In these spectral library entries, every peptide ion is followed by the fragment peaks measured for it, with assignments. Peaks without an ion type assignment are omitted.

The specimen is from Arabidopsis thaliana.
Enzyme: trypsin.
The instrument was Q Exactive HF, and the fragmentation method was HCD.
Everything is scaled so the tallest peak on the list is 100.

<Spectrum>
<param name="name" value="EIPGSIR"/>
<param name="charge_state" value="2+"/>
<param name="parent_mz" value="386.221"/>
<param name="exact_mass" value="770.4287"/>
<mz_array>127.087 155.081 158.092 173.128 175.118 201.123 215.138 224.102 225.123 242.113 243.135 256.151 265.157 271.176 288.202 355.196 358.206 375.234 414.244 415.228 432.255 511.296 512.281 529.308</mz_array>
<intensity_array>3.8 7.6 4.2 3.9 23.5 2.6 86.9 4.5 3.3 10.7 2.5 2.5 41.6 4.1 3.8 3.4 1.8 14.2 4.9 5.5 91.7 3.4 12.2 100.0</intensity_array>
<ion>"int PG-28" "int PG" "y1-17" "int SI-28" "y1" "int SI" "a2" "int PGS-18" "b2-18" "int PGS" "b2" "y5-18^2" "y5^2" "y2-17" "y2" "int IPGS" "y3-17" "y3" "y4-18" "y4-17" "y4" "y5-18" "y5-17" "y5"</ion>
</Spectrum>
Estimated confidence: confident